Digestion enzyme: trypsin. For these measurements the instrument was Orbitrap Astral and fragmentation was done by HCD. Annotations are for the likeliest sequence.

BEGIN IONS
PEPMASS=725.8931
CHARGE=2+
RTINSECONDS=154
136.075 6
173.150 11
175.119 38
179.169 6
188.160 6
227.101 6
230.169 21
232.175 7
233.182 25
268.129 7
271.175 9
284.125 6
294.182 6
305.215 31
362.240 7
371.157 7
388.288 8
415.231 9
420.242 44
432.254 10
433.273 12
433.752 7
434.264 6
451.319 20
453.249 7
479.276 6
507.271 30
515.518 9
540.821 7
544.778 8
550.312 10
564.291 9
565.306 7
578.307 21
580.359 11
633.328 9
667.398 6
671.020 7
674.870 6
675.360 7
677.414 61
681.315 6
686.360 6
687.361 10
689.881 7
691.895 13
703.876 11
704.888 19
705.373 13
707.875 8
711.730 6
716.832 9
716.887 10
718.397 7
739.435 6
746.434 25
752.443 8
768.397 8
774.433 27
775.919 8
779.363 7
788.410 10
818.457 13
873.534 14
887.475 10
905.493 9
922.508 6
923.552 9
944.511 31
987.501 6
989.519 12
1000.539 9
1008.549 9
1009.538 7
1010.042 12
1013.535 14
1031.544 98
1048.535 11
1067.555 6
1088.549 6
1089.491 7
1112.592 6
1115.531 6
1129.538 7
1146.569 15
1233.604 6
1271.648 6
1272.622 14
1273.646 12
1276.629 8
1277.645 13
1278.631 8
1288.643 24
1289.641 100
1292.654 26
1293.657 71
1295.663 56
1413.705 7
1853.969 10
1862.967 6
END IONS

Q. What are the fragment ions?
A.
  175.119 y1
  432.254 y4
  633.328 y6
  944.511 y9
  1031.544 y10
  420.242 b1
  507.271 b2
  705.373 b4
  818.457 b5
  905.493 b6
  271.175 y2-NH3
  415.231 y4-NH3
  1013.535 y10-H2O
  687.361 b4-H2O
  887.475 b6-H2O
  1088.549 b8-H2O
  1146.569 b9-NH3
  479.276 a2
  716.887 p-H2O++
  305.215 whole tag

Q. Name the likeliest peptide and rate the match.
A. (tmtpro)-DSPTLSNSGIR
Estimated confidence: very high, 99%

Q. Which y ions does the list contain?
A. y1, y4, y6, y9 and y10.